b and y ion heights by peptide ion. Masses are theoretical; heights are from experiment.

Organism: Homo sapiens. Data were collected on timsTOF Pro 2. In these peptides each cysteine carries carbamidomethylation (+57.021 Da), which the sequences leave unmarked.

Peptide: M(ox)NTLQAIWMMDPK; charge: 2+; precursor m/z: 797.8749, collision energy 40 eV
(363.133) 999 [b_3]
(490.233) 475 [y_4]
(604.276) 592 [b_5]
(675.313) 801 [b_6]
(788.397) 518 [b_7]
(807.353) 839 [y_6]
(920.437) 524 [y_7]
(991.474) 592 [y_8]
(1119.533) 561 [y_9]
(1232.617) 734 [y_10]

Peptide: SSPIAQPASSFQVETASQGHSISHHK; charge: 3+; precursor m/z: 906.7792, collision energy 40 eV
(272.124) 513 [b_3]
(385.208) 427 [b_4]
(456.245) 377 [b_5]
(508.263) 807 [y_4]
(584.304) 576 [b_6]
(708.379) 420 [y_6]
(926.458) 208 [b_10]
(940.456) 321 [y_17++]
(983.972) 357 [y_18++]
(1019.490) 457 [y_19++]
(1068.017) 999 [y_20++]
(1132.046) 404 [y_21++]
(1167.565) 314 [y_22++]
(1224.107) 33 [y_23++]
(1272.633) 463 [y_24++]
(1289.635) 225 [y_12]
(1418.677) 69 [y_13]

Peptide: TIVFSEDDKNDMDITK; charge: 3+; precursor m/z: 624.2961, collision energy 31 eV
(215.139) 383 [b_2]
(314.207) 400 [b_3]
(361.245) 175 [y_3]
(540.255) 266 [y_9++]
(607.312) 245 [y_5]
(705.806) 305 [y_12++]
(779.341) 999 [y_13++]
(828.875) 968 [y_14++]
(836.382) 171 [y_7]
(964.477) 155 [y_8]

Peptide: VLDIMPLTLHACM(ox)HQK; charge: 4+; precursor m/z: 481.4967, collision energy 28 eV
(328.187) 588 [b_3]
(441.271) 986 [b_4]
(559.266) 329 [y_4]
(572.311) 847 [b_5]
(627.808) 974 [y_10++]
(676.334) 999 [y_11++]
(719.296) 373 [y_5]
(741.854) 854 [y_12++]
(790.333) 651 [y_6]
(927.392) 354 [y_7]
(1141.524) 468 [y_9]

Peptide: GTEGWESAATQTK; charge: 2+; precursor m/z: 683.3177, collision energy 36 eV
(376.219) 679 [y_3]
(477.267) 999 [y_4]
(531.220) 852 [b_5]
(548.304) 445 [y_5]
(619.341) 755 [y_6]
(706.373) 994 [y_7]
(835.416) 749 [y_8]
(1021.495) 684 [y_9]
(1078.516) 516 [y_10]

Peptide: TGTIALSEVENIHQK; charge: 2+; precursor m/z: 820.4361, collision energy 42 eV
(260.124) 420 [b_3]
(275.171) 999 [y_2]
(373.208) 362 [b_4]
(412.230) 448 [y_3]
(444.245) 663 [b_5]
(525.314) 362 [y_4]
(557.329) 333 [b_6]
(639.357) 556 [y_5]
(644.361) 289 [b_7]
(768.400) 475 [y_6]
(773.404) 147 [b_8]
(867.468) 813 [y_7]
(872.472) 315 [b_9]
(996.511) 637 [y_8]
(1001.515) 333 [b_10]
(1083.543) 475 [y_9]
(1115.558) 289 [b_11]
(1196.627) 312 [y_10]
(1228.642) 317 [b_12]
(1267.664) 160 [y_11]

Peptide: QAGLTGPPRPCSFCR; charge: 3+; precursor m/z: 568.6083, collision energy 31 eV
(588.774) 999 [y_9++]
(617.284) 569 [y_10++]
(667.808) 418 [y_11++]
(752.861) 454 [y_13++]
(826.333) 193 [y_6]

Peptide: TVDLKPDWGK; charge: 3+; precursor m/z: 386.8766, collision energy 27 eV
(316.150) 320 [b_3]
(365.698) 250 [y_6++]
(390.214) 490 [y_3]
(479.753) 386 [y_8++]
(505.241) 230 [y_4]
(602.293) 999 [y_5]
(730.388) 238 [y_6]
(843.472) 201 [y_7]

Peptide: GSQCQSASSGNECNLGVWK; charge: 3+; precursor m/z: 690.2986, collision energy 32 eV
(273.119) 400 [b_3]
(333.192) 999 [y_2]
(433.150) 428 [b_4]
(438.723) 642 [y_7++]
(489.282) 666 [y_4]
(503.245) 238 [y_8++]
(561.209) 547 [b_5]
(588.777) 519 [y_10++]
(602.366) 828 [y_5]
(632.293) 48 [y_11++]
(648.241) 690 [b_6]
(675.809) 928 [y_12++]
(716.409) 309 [y_6]
(719.278) 371 [b_7]
(806.310) 247 [b_8]
(876.440) 799 [y_7]
(893.342) 128 [b_9]
(898.888) 447 [y_16++]
(950.363) 461 [b_10]
(1005.482) 604 [y_8]
(1064.406) 638 [b_11]
(1119.525) 533 [y_9]
(1176.547) 538 [y_10]
(1263.579) 533 [y_11]